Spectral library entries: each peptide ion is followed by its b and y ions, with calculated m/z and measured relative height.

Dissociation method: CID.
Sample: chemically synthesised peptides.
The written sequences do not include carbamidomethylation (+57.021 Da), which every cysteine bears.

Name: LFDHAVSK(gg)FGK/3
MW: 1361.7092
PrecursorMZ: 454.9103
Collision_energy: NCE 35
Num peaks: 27
147.113 1 y(1)
204.134 5 y(2)
257.126 1 b(4) 2+
261.160 23 b(2)
292.645 3 b(5) 2+
297.174 2 y(4) 2+
340.690 7 y(5) 2+
342.179 9 b(6) 2+
351.203 23 y(3)
376.187 1 b(3)
385.695 2 b(7) 2+
390.224 5 y(6) 2+
425.743 5 y(7) 2+
494.272 14 y(8) 2+
506.764 7 b(8) 2+
513.246 3 b(4)
551.786 65 y(9) 2+
580.298 3 b(9) 2+
584.283 5 b(5)
593.341 7 y(4)
608.809 3 b(10) 2+
625.320 100 y(10) 2+
680.373 25 y(5)
683.351 10 b(6)
770.383 2 b(7)
779.441 4 y(6)
850.478 3 y(7)

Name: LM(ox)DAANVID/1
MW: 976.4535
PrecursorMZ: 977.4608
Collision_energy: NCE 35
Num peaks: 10
376.154 1 b(3)
447.191 2 b(4)
460.240 1 y(4)
518.228 5 b(5)
531.277 2 y(5)
602.314 1 y(6)
632.271 10 b(6)
717.341 5 y(7)
731.339 81 b(7)
844.423 100 b(8)

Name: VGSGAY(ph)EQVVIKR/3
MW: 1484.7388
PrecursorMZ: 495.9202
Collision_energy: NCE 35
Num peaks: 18
157.097 5 b(2)
175.119 3 y(1)
244.129 5 b(3)
258.187 8 y(4) 2+
303.214 5 y(2)
372.188 13 b(5)
416.298 16 y(3)
515.366 18 y(4)
557.786 32 y(8) 2+
593.305 26 y(9) 2+
614.435 5 y(5)
615.217 3 b(6)
621.816 61 y(10) 2+
656.321 16 b(12) 2+
665.332 87 y(11) 2+
693.842 100 y(12) 2+
744.260 3 b(7)
872.319 5 b(8)

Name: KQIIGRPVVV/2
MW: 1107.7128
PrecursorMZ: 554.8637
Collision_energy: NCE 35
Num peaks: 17
217.155 3 y(2)
257.161 7 b(2)
370.245 15 b(3)
413.276 6 y(4)
446.790 15 b(8) 2+
483.329 16 b(4)
490.816 4 y(9) 2+
496.324 42 b(9) 2+
540.350 2 b(5)
569.377 4 y(5)
626.398 54 y(6)
696.452 12 b(6)
739.482 74 y(7)
852.567 100 y(8)
892.573 4 b(8)
980.625 83 y(9)
991.641 4 b(9)

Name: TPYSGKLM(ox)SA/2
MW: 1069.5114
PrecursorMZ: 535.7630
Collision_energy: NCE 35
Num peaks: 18
177.087 4 y(2)
199.108 13 b(2)
324.122 3 y(3)
362.171 20 b(3)
437.206 63 y(4)
447.723 11 b(8) 2+
449.203 22 b(4)
485.239 100 y(9) 2+
491.239 32 b(9) 2+
506.225 3 b(5)
565.301 4 y(5)
622.323 45 y(6)
634.320 4 b(6)
709.355 58 y(7)
747.404 5 b(7)
872.418 52 y(8)
894.439 10 b(8)
969.471 1 y(9)

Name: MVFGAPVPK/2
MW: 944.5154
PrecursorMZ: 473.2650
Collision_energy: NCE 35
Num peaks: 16
147.113 2 y(1)
231.116 36 b(2)
244.166 6 y(2)
343.234 1 y(3)
358.211 14 y(7) 2+
378.185 8 b(3)
407.745 4 y(8) 2+
435.206 3 b(4)
440.287 5 y(4)
506.243 3 b(5)
511.324 3 y(5)
568.345 17 y(6)
702.364 6 b(7)
715.414 100 y(7)
799.417 2 b(8)
814.482 4 y(8)